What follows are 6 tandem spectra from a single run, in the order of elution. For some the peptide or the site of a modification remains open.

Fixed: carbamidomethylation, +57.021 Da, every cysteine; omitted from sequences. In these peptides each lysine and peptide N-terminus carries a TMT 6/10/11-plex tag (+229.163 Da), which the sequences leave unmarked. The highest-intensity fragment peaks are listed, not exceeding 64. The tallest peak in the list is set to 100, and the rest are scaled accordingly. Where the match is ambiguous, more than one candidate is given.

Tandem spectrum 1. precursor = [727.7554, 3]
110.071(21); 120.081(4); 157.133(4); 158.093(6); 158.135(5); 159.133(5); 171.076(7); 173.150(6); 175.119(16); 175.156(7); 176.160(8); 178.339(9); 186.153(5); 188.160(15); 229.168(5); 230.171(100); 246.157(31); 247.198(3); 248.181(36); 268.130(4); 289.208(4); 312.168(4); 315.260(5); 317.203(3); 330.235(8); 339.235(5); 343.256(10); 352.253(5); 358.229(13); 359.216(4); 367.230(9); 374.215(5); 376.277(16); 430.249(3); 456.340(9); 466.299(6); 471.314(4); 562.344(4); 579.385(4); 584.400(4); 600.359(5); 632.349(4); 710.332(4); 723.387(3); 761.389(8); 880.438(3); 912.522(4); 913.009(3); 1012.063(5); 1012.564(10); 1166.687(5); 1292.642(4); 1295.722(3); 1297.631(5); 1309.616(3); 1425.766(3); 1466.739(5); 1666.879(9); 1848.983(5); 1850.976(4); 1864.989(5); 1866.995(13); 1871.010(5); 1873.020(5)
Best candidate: QLEEEQQALQKK with a sodium ion in place of a proton (+21.982 Da); the site is not settled [0.40]
Fragment annotation:
m/z 230.171: intact tag
m/z 330.235: a1
m/z 358.229: b1
m/z 376.277: y1
m/z 471.314: b2
m/z 600.359: b3
m/z 880.438: b5
m/z 912.522: y11++

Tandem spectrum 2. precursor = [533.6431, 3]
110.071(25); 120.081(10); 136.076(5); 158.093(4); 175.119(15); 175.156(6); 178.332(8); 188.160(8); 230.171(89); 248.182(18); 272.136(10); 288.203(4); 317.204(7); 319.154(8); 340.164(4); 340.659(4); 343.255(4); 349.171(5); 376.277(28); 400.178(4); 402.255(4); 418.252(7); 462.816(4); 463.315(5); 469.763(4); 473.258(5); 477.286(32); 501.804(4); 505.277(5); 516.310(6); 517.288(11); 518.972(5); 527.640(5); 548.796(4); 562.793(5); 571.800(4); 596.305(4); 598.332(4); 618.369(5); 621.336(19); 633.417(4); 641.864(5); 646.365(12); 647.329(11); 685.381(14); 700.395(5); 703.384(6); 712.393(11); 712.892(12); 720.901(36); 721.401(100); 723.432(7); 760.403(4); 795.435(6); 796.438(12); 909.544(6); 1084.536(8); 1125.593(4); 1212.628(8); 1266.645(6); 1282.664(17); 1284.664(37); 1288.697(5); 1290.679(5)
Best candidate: no peptide assigned

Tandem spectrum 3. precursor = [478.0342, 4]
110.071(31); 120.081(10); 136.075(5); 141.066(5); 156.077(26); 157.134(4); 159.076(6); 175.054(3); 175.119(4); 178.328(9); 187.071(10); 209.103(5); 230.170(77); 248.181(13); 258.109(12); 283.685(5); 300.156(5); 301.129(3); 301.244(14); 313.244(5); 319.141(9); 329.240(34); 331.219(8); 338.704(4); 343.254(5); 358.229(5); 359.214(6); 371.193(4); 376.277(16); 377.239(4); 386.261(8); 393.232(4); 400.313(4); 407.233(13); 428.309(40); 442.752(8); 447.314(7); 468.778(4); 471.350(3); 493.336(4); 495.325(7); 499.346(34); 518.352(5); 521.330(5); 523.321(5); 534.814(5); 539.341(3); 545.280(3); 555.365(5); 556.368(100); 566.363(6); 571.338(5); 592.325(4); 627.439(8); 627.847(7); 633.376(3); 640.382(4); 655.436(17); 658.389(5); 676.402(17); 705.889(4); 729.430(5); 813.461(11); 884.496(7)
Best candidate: VVAGVAN[+0.9840]ALAHKYH [0.98]
Monoisotopic mass: 1908.0987 Da | Precursor error: +4.7 ppm | Bonds covered: 12 of 13
Fragment annotation:
m/z 110.071: immonium H
m/z 136.075: immonium Y
m/z 156.077: y1
m/z 159.076: AN[+0.9840]-CO internal
m/z 187.071: AN[+0.9840] internal
m/z 209.103: AH internal
m/z 230.170: intact tag
m/z 258.109: AN[+0.9840]A internal
m/z 300.156: N[+0.9840]AL internal
m/z 301.129: y2-H2O
m/z 301.244: a1
m/z 319.141: y2
m/z 329.240: b1
m/z 338.704: y3++
m/z 371.193: AN[+0.9840]AL internal
m/z 400.313: a2
m/z 407.233: y4++
m/z 428.309: b2
m/z 442.752: y5++
m/z 471.350: a3
m/z 493.336: KY-CO internal
m/z 495.325: HK internal
m/z 499.346: b3
m/z 521.330: KY internal
m/z 534.814: y7++
m/z 556.368: b4
m/z 566.363: AHK internal
m/z 592.325: y8++
m/z 627.439: a5
m/z 627.847: y9++
m/z 655.436: b5
m/z 658.389: y3-H2O
m/z 676.402: y3
m/z 705.889: y11++
m/z 729.430: AHKY internal
m/z 813.461: y4
m/z 884.496: y5

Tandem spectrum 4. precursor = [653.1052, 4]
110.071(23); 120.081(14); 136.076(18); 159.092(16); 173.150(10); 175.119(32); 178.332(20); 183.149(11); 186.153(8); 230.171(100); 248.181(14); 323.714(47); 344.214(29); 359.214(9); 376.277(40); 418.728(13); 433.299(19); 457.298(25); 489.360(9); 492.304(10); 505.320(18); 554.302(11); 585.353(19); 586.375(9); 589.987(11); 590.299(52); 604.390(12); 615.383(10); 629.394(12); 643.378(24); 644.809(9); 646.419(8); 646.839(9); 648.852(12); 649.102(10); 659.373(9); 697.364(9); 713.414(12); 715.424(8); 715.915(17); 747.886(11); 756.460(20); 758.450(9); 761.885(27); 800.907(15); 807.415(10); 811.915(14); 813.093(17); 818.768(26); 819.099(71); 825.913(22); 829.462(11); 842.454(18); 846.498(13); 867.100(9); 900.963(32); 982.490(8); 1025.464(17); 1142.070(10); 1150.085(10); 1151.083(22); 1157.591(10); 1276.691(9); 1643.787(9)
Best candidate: NLQQEISDLTEQIAEGGKR, carrying a sodium ion in place of a proton (+21.982 Da) at an undetermined site [0.90]
Fragment annotation:
m/z 175.119: y1
m/z 230.171: intact tag
m/z 323.714: y4++
m/z 344.214: b1
m/z 457.298: b2
m/z 585.353: b3
m/z 589.987: y14+++
m/z 629.394: y4-NH3
m/z 646.419: y4
m/z 648.852: precursor-NH3++++
m/z 649.102: precursor-NH3++++ 13C
m/z 659.373: y10++
m/z 713.414: b4
m/z 715.915: y11++
m/z 758.450: y5-NH3
m/z 829.462: y6-NH3
m/z 842.454: b5
m/z 846.498: y6

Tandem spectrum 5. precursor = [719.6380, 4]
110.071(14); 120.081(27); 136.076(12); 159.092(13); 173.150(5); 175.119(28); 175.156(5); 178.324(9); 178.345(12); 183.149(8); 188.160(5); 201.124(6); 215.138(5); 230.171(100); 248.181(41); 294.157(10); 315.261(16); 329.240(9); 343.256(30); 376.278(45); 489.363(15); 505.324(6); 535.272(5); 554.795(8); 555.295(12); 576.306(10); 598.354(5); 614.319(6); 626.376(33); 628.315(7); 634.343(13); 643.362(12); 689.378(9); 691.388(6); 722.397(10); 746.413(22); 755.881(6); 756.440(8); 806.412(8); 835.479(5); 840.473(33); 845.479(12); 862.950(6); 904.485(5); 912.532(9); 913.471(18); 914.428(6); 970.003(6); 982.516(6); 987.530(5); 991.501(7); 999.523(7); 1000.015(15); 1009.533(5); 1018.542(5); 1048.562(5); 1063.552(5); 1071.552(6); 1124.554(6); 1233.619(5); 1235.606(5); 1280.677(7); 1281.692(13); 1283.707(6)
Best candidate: IPADVDPLTITSSLSSDGVLTVNGPR with a sodium ion in place of a proton (+21.982 Da); the site is not settled [0.40]
Fragment annotation:
m/z 175.119: y1
m/z 230.171: intact tag
m/z 315.261: a1
m/z 343.256: b1
m/z 626.376: b4
m/z 643.362: y6
m/z 755.881: y15++
m/z 756.440: y7
m/z 806.412: y16++
m/z 840.473: b6
m/z 862.950: y17++
m/z 912.532: y9
m/z 913.471: y18++
m/z 1009.533: y20-H2O++
m/z 1018.542: y20++

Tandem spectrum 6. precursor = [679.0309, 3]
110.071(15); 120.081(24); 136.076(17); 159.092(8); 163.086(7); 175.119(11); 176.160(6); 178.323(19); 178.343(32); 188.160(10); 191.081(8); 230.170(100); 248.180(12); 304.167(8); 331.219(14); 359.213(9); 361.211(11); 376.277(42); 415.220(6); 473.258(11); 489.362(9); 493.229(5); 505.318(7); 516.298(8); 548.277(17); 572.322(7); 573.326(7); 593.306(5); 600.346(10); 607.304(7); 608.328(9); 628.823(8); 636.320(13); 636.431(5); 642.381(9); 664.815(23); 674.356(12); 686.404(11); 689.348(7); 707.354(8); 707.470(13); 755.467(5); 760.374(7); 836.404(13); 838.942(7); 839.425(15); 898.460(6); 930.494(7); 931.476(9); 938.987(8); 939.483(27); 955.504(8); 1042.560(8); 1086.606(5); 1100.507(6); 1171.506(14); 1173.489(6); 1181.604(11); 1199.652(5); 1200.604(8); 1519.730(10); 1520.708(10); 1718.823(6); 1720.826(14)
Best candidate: ENYAELLEDAFLK with a sodium ion in place of a proton (+21.982 Da) (unlocalised) [0.90]
Fragment annotation:
m/z 120.081: immonium F
m/z 136.076: immonium Y
m/z 230.170: intact tag
m/z 331.219: a1
m/z 359.213: b1
m/z 376.277: y1
m/z 473.258: b2
m/z 489.362: y2
m/z 493.229: LLED[+21.9819] internal
m/z 600.346: y8++
m/z 608.328: a3
m/z 636.320: b3
m/z 636.431: y3
m/z 689.348: b4-H2O
m/z 707.354: b4
m/z 707.470: y4
m/z 836.404: b5
m/z 838.942: y12++
m/z 931.476: b6-H2O
m/z 955.504: y6-H2O
m/z 1086.606: y7

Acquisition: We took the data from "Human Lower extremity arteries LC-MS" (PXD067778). Sample organism: Homo sapiens. Lower extremity artery tissue from amputations; proteins digested and TMT6-labelled, pooled, analysed by LC-MS/MS on a TripleTOF 5600 with a 95 min gradient, two repeat injections. Recorded for this sample: material: lower extremity artery. The peptides result from digestion with trypsin. Instrument: TripleTOF 5600, HCD.